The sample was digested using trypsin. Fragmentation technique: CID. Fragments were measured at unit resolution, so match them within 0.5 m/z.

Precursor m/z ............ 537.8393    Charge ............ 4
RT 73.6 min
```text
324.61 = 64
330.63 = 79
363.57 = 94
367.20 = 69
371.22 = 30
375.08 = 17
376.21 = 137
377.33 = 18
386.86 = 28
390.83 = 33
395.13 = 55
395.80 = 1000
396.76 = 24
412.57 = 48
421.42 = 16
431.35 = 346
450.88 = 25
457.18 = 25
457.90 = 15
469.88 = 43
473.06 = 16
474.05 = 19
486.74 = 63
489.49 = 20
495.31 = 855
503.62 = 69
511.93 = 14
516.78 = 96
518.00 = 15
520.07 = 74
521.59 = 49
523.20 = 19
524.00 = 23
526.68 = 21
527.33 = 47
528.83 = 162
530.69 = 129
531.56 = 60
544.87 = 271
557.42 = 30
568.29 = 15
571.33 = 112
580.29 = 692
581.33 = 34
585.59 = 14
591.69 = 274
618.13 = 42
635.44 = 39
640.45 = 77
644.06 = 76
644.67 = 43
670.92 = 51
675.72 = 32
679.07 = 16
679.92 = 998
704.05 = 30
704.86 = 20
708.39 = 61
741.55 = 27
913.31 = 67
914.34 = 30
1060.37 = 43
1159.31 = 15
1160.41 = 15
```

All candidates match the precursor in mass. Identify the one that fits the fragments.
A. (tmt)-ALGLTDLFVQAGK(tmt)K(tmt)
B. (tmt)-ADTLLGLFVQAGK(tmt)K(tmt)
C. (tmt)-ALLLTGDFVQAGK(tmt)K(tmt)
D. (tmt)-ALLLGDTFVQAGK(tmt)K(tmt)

Option C, (tmt)-ALLLTGDFVQAGK(tmt)K(tmt). Matched fragment ions of the b and y series: 13 for A, 14 for B, 21 for C and 16 for D.

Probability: 0.99
Interpreted peaks: 376.21 is y1 | 377.33 is y1+i | 395.80 is y3^2 | 431.35 is y4^2 | 457.18 is b7^2 | 495.31 is y5^2 | 527.33 is b3 | 530.69 is b8^2 | 544.87 is y6^2 | 571.33 is b9-H2O^2 | 580.29 is b9^2 | 640.45 is b4 | 679.92 is b11^2 | 708.39 is b12^2 | 741.55 is b5